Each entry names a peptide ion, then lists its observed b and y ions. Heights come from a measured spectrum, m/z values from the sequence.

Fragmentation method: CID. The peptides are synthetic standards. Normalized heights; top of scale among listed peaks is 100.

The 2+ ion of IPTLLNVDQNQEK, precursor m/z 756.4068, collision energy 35
211.144, 1 [b_2]; 276.155, 3 [y_2]; 312.192, 12 [b_3]; 381.175, 2 [y_6²⁺]; 404.214, 2 [y_3]; 425.276, 23 [b_4];
487.731, 1 [y_8²⁺]; 518.257, 10 [y_4]; 538.360, 12 [b_5]; 544.273, 3 [y_9²⁺]; 600.815, 2 [y_10²⁺]; 646.315, 28 [y_5];
651.338, 3 [y_11²⁺]; 652.403, 12 [b_6]; 699.865, 95 [y_12²⁺]; 751.471, 1 [b_7]; 761.342, 20 [y_6]; 860.411, 33 [y_7];
866.498, 22 [b_8]; 974.454, 100 [y_8]; 994.557, 5 [b_9]; 1087.538, 52 [y_9]; 1108.600, 3 [b_10]; 1200.622, 17 [y_10];
1236.658, 4 [b_11]; 1301.670, 19 [y_11]; 1365.701, 6 [b_12]; 1398.722, 2 [y_12]

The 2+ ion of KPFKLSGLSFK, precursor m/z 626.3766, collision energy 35
226.155, 7 [b_2]; 276.163, 27 [y_5²⁺]; 294.181, 7 [y_2]; 351.221, 1 [b_6²⁺]; 373.223, 7 [b_3]; 376.221, 1 [y_7²⁺];
381.213, 9 [y_3]; 436.274, 1 [b_8²⁺]; 440.269, 30 [y_8²⁺]; 494.297, 4 [y_4]; 501.318, 5 [b_4]; 513.803, 13 [y_9²⁺];
551.319, 9 [y_5]; 553.324, 47 [b_10²⁺]; 562.329, 100 [y_10²⁺]; 614.402, 11 [b_5]; 638.351, 16 [y_6]; 701.434, 9 [b_6];
751.435, 32 [y_7]; 758.456, 4 [b_7]; 871.540, 9 [b_8]; 879.530, 39 [y_8]; 958.572, 11 [b_9]; 1026.598, 32 [y_9];
1105.641, 36 [b_10]; 1123.651, 50 [y_10]

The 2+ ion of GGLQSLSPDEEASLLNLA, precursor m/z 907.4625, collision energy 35
317.182, 4 [y_3]; 356.193, 5 [b_4]; 430.266, 6 [y_4]; 443.225, 3 [b_5]; 543.350, 3 [y_5]; 556.309, 44 [b_6];
630.382, 7 [y_6]; 643.341, 34 [b_7]; 701.419, 5 [y_7]; 740.394, 3 [b_8]; 830.462, 7 [y_8]; 855.421, 5 [b_9];
959.504, 2 [y_9]; 984.463, 7 [b_10]; 1074.531, 1 [y_10]; 1113.506, 7 [b_11]; 1171.584, 65 [y_11]; 1184.543, 16 [b_12];
1258.616, 100 [y_12]; 1271.575, 6 [b_13]; 1371.700, 3 [y_13]; 1384.659, 13 [b_14]; 1458.732, 11 [y_14]; 1497.743, 17 [b_15];
1586.791, 1 [y_15]; 1611.786, 4 [b_16]

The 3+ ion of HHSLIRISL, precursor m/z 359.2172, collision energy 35
110.071, 1 [Imm-H]; 132.102, 10 [y_1]; 138.066, 1 [b_2²⁺]; 181.582, 4 [b_3²⁺]; 219.134, 7 [y_2]; 238.124, 9 [b_4²⁺];
244.663, 1 [y_4²⁺]; 275.125, 17 [b_2]; 294.666, 2 [b_5²⁺]; 301.205, 6 [y_5²⁺]; 332.218, 3 [y_3]; 357.747, 1 [y_6²⁺];
362.157, 2 [b_3]; 372.717, 15 [b_6²⁺]; 401.263, 3 [y_7²⁺]; 429.259, 13 [b_7²⁺]; 472.775, 100 [b_8²⁺]; 475.241, 13 [b_4];
488.319, 27 [y_4]; 588.325, 1 [b_5]; 601.403, 42 [y_5]; 714.487, 1 [y_6]; 801.519, 1 [y_7]